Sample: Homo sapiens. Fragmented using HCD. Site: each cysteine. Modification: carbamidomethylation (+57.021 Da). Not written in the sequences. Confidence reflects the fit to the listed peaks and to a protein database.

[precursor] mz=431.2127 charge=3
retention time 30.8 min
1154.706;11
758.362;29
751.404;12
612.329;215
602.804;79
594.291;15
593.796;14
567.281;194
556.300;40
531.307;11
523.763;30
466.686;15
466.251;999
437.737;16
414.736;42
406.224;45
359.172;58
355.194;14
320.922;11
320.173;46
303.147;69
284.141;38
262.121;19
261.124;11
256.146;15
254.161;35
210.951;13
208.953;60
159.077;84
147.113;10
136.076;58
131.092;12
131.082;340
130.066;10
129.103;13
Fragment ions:
mz,ion
262.121,y2
359.172,y3
612.329,y5
466.251,y7 2+
523.763,y8 2+
567.281,y9 2+
602.804,y10 2+
159.077,b2
751.404,y6-NH3
593.796,y10-H2O 2+
594.291,y10-NH3 2+
131.082,a2
254.161,RP internal
256.146,PW-CO internal
284.141,PW internal
320.173,YR internal
136.076,imm(Y)
Candidates:
* SASDYRPRPWG | 0.99
Mods: none
Chemical formula: C57H82N18O17
Calculated monoisotopic mass: 1290.6105 Da
Precursor error: +4.4 ppm
Matched intensity: 84%
Taxon: Homo sapiens
Measured neutral mass: 1290.616 Da